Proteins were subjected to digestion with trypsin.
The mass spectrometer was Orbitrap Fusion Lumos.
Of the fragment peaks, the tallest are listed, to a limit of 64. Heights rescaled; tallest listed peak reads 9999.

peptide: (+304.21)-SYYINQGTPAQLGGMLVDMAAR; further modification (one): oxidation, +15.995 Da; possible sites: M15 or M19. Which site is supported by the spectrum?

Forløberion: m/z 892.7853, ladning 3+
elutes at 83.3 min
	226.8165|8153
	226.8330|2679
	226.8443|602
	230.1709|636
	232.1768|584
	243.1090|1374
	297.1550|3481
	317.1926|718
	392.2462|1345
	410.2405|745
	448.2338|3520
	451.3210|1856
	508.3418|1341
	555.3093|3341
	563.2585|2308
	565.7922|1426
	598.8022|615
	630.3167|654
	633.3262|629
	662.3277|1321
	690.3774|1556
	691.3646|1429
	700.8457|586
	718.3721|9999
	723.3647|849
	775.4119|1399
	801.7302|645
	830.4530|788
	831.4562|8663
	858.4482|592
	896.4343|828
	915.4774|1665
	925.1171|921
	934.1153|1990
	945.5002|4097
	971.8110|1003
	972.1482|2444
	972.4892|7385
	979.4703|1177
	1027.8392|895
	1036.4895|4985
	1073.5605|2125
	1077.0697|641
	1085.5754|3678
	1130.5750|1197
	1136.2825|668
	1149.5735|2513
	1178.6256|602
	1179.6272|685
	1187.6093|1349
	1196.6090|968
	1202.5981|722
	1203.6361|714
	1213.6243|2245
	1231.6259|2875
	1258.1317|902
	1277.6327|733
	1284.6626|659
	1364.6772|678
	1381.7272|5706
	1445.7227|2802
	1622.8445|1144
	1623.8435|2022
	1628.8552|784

Site: M15. Peptide: (+304.21)-SYYINQGTPAQLGGM(+15.99)LVDMAAR. The fragment evidence, y4 at 448.2338, y5 at 563.2585 and y7 at 775.4119, agrees with M15 but not with M19.

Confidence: 99%
Fragment matches:
- 718.3721: b3
- 831.4562: b4
- 972.4892: y10-64
- 1381.7272: y14-64
- 1036.4895: y10
- 945.5002: b5
- 1085.5754: y11-64
- 448.2338: y4
- 297.1550: PAQ internal
- 555.3093: b2
- 1231.6259: b8
- 1445.7227: y14
- 1149.5735: y11
- 563.2585: y5
- 1213.6243: b8-18
- 1073.5605: b6
- 1623.8435: b12-17
- 690.3774: a3
- 691.3646: y14-64^2
- 775.4119: y7
- 243.1090: NQ internal
- 392.2462: b1
- 662.3277: y6
- 1130.5750: b7
- 979.4703: y9
- 1622.8445: b12-18
- 723.3647: y14^2
- 410.2405: PAQL internal
- 1277.6327: y12
- 317.1926: y3
- 1203.6361: a8
- 1284.6626: y13-64
- 630.3167: y12-18^2
- 858.4482: y8-64